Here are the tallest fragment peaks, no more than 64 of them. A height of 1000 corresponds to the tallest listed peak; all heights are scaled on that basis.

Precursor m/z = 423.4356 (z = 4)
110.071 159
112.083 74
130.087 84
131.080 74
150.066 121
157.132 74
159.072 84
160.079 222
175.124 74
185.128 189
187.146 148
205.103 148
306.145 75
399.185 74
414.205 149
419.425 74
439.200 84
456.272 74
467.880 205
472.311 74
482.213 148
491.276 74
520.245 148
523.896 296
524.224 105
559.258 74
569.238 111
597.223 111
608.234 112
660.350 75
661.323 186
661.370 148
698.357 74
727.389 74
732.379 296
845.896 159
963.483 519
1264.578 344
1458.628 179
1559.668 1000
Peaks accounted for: y4 520.245; y8 963.483; y11 +ADD 1264.578; y12+++ +H 467.880; y13 +G 1458.628; y14 +T 1559.668; a2 205.103; H immonium 110.071
Candidate: MTGHADDTRADDVMR
Certainty: 90%
Modifications: none | Molecular formula: C65H107N23O26S2 | Protein match: Dyp-type peroxidase family protein (T265_07809, A0A075AAE2) | Protein's organism: Opisthorchis viverrini | Residues the ladder does not order: A5-D7, T8-D11, D12-R15

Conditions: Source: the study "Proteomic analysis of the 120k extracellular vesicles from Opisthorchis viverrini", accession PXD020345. The sample originates from Opisthorchis viverrini. The study characterises the proteome of purified 120k extracellular vesicles secreted by adult Opisthorchis viverrini liver flukes. The vesicles were split by sequential extraction into surface peptides released by trypsin shaving, intravesicular cargo proteins and membrane proteins. Cargo and membrane proteins were each run on a gel and cut into five slices. Digested with trypsin. The instrument was TripleTOF 6600.